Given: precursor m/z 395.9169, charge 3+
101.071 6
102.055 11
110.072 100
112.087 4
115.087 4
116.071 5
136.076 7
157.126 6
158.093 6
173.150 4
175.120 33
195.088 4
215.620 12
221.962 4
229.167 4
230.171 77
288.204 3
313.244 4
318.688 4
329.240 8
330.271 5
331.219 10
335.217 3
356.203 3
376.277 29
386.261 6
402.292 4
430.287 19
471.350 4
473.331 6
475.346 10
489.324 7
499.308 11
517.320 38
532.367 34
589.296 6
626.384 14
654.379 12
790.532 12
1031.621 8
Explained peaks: y1 +K(tmt) = 376.277, y2 +V = 475.346, y3 +G = 532.367, y4(2+) +H = 335.217, b1 +(tmt)-T = 331.219, b2 +V = 430.287, b3 +S = 517.320, b4 +H = 654.379, b5(2+) +G = 356.203, b3-H2O = 499.308, b4-H2O(2+) = 318.688, a2 = 402.292, a3 = 489.324, a4 = 626.384, internal HG = 195.088, imm H = 110.072, intact tag = 230.171
Top candidate: (tmt)-TVSHGVK(tmt) (99%)
Calculated mass: 1184.7283 Da
Share of listed intensity explained: 69%
Bond coverage: 6 of 6
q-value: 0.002
From protein: Inhibitor of Bruton tyrosine kinase (IBTK, Q9P2D0)
Position in protein: 1146-1152
Species: Homo sapiens
Observed mass: 1184.729 Da
Order not shown by the fragments: none

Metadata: Taxon: Homo sapiens. Conditions of this sample: strain: iPSC line with NKX2-1 GFP and SFTPC tdTomato reporters; material: iPSC-derived alveolar epithelial type 2 cells; genotype: doxycycline-inducible KRAS G12D in AAVS1; extract: whole proteome; tmt mix: doxycycline vs vehicle. Proteolytic enzyme: trypsin. Recorded on Q Exactive HF-X. Fragment m/z values are singly charged equivalents where a charge could be assigned, and as recorded otherwise.